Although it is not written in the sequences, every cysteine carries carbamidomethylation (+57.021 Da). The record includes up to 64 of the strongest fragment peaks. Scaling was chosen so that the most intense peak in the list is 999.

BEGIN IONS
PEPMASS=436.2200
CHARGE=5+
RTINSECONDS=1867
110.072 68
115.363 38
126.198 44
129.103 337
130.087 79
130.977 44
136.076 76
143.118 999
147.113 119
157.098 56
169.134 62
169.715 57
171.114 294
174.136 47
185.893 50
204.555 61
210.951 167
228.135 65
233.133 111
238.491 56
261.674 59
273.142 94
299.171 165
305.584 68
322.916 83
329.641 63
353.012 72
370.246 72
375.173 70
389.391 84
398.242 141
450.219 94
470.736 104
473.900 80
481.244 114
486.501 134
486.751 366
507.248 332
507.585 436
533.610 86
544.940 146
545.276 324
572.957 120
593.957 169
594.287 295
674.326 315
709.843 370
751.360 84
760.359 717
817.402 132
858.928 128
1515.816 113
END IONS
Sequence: AVAGVM(+15.99)ITASHNRKEDNGYK [90%]
Modifications: oxidation on M6; Molecular formula: C91H149N29O31S; Mass error: -2.7 ppm; Matched intensity: 69%; Backbone bonds with an ion: 9 of 19; Source protein: Glucose 1,6-bisphosphate synthase (PGM2L1, Q6PCE3); Measured neutral mass: 2176.064 Da; Order not shown by the fragments: A1-V2, A3-G4, S10-D16, N17-Y19
Assignments:
110.072	imm H
129.103	y1-H2O
130.087	y1-NH3
136.076	imm Y
143.118	a2
147.113	y1
157.098	internal GV
171.114	b2
228.135	internal VAG
299.171	b4
370.246	a5
375.173	internal AGVM(+15.99)
398.242	b5
481.244	y4
507.248	y13+++
507.585	y13+++ isotope
544.940	y14+++
545.276	b6
593.957	y15+++
594.287	y15+++ isotope
674.326	y11++
709.843	y12++
751.360	y13-H2O++
760.359	y13++

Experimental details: The sample under study is from Homo sapiens. enzyme=trypsin. Peptide fragmentation: HCD.